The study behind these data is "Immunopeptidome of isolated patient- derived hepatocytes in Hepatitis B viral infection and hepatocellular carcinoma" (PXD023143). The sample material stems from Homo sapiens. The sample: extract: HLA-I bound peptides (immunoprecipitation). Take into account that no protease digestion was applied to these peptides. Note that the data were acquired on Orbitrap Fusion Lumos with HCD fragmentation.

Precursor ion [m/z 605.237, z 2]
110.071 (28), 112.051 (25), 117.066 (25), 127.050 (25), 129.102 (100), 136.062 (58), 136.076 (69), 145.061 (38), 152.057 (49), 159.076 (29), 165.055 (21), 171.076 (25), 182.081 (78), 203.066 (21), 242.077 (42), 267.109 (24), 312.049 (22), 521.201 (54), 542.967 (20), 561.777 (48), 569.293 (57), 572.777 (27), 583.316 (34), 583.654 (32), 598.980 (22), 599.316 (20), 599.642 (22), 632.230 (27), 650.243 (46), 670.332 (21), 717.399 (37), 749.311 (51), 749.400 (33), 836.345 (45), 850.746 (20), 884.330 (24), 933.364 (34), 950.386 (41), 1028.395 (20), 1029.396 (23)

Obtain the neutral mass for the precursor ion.
It is 1208.459 Da, since (m/z − 1.00728) × 2 gives that value.

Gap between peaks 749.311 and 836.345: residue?
The match is serine (S): gap 87.034, residue mass 87.032.

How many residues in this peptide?
11 residues in total.

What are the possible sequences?
GSDNSVEHSDY (0.99)

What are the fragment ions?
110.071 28 Imm-H
112.051 25 none
117.066 25 a2
127.050 25 b2-H2O
129.102 100 none
136.062 58 none
136.076 69 Imm-Y
145.061 38 b2
152.057 49 none
159.076 29 none
165.055 21 none
171.076 25 none
182.081 78 y1
203.066 21 internal SD
242.077 42 b3-H2O
267.109 24 internal EH
312.049 22 none
521.201 54 y4
542.967 20 none
561.777 48 none
569.293 57 none
572.777 27 none
583.316 34 none
583.654 32 none
598.980 22 none
599.316 20 none
599.642 22 none
632.230 27 y5-H2O
650.243 46 y5
670.332 21 none
717.399 37 none
749.311 51 y6
749.400 33 none
836.345 45 y7
850.746 20 none
884.330 24 none
933.364 34 y8-NH3
950.386 41 y8
1028.395 20 b10
1029.396 23 b10 iso1